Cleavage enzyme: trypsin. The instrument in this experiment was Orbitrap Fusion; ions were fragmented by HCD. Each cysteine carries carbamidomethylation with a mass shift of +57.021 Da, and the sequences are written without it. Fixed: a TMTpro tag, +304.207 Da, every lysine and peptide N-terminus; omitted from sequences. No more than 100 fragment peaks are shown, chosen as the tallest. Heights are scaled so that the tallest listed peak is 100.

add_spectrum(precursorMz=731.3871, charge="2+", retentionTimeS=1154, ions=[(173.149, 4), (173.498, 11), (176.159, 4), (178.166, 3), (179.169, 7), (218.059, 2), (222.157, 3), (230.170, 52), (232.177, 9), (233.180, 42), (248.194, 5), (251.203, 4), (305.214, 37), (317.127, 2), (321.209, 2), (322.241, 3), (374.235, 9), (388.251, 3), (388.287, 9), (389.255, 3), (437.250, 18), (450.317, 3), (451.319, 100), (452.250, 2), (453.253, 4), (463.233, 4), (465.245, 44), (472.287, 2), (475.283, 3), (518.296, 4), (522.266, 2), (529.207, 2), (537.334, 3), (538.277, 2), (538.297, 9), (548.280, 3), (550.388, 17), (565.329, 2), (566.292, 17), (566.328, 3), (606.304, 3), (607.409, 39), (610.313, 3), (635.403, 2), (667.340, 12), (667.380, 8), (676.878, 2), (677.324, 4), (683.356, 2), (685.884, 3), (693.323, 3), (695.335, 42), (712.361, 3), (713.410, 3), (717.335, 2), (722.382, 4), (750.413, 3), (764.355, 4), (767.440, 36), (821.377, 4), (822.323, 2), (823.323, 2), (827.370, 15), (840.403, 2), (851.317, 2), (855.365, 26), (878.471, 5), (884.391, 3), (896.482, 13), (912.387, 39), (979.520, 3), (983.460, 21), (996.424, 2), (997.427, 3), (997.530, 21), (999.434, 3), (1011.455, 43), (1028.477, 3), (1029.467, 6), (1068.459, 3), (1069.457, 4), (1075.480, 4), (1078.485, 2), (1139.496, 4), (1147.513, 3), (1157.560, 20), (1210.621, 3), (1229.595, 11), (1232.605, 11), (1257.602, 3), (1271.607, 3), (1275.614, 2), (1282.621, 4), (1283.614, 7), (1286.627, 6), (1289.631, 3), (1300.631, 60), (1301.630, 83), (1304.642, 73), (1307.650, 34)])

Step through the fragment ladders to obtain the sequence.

Since the precursor at m/z 731.3871 has charge 2+, its neutral mass is 1460.760 Da.

y ions in order from the C-terminus, measured from water plus a proton (19.018):
y1 451.319: +432.301 = K(+304.21)
y2 550.388: +99.069 = V
y3 607.409: +57.021 = G
y4 767.440: +160.031 = C(+57.02)
y5 896.482: +129.042 = E
y6 997.530: +101.048 = T
Gap from the last y ion to MH+: 464.24 = C(+57.02) with the terminal +304.21

The b series goes from the N-terminus, and its starting value is a proton (1.007):
b1 465.245: +464.238 = C(+57.02) with the terminal +304.21
b2 566.292: +101.047 = T
b3 695.335: +129.043 = E
b4 855.365: +160.030 = C(+57.02)
b5 912.387: +57.022 = G
b6 1011.455: +99.068 = V
Interval from the last b ion to the full peptide (MH+ less H2O): 432.30 = K(+304.21)

So the match is CTECGVK, and its mass works out to 1460.761 Da.

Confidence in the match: near certain
Fragment assignments: y1 (451.319), b1 (465.245), b6 (1011.455), b3 (695.335), y3 (607.409), b5 (912.387), whole tag (305.214), y4 (767.440), b4 (855.365), a6 (983.460), y6 (997.530), a1 (437.250), b2 (566.292), y2 (550.388), a4 (827.370), y5 (896.482), a3 (667.340), a2 (538.297), y5-H2O (878.471), b3-H2O (677.324), parent-H2O++ (722.382), y6-H2O (979.520), a5 (884.391), y4-NH3 (750.413), b2-H2O (548.280), internal CGV (317.127), internal CG (218.059)